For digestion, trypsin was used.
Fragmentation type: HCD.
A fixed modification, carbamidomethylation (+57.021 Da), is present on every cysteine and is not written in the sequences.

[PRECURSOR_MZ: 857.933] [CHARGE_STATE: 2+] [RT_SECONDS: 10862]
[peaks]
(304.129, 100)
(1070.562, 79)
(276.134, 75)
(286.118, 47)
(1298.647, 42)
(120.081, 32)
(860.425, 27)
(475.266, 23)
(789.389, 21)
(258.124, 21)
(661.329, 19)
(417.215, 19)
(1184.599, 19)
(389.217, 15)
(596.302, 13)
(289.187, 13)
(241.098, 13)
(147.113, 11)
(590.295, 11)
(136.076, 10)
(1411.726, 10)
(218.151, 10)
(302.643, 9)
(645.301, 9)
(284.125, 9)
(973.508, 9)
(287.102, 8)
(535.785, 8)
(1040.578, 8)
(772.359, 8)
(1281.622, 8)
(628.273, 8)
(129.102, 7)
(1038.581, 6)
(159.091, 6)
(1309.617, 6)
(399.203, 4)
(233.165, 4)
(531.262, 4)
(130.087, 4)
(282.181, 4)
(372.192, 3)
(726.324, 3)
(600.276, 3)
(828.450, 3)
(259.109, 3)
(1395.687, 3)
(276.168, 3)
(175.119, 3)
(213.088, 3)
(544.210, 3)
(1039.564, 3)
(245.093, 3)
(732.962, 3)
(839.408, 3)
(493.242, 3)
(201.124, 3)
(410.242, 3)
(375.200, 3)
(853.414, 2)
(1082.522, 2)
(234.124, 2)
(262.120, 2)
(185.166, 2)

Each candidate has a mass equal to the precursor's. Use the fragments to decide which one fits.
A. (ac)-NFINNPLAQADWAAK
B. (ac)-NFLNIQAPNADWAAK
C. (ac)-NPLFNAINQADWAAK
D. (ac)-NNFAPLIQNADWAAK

Which one? A, (ac)-NFINNPLAQADWAAK. Matched b and y ion counts: 18 for A, 12 for B, 7 for C and 6 for D.

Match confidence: 0.99
Peak identities: imm(F) = 120.08; y1-H2O = 129.10; y1-NH3 = 130.09; y1 = 147.11; imm(W) = 159.09; y2-NH3 = 201.12; y2 = 218.15; int(WA) = 258.12; a2 = 276.13; int(PLA) = 282.18; b2-H2O = 286.12; b2-NH3 = 287.10; y3 = 289.19; b2 = 304.13; int(FIN) = 375.20; a3 = 389.22; b3-H2O = 399.20; int(PLAQ) = 410.24; b3 = 417.22; y4 = 475.27; b4 = 531.26; y10²⁺ = 535.79; y5 = 590.30; int(PLAQAD) = 596.30; b5-NH3 = 628.27; b5 = 645.30; y6 = 661.33; y7-NH3 = 772.36; y7 = 789.39; y8 = 860.43; y9 = 973.51; y10 = 1070.56; y11 = 1184.60; y12-NH3 = 1281.62; y12 = 1298.65; y13 = 1411.73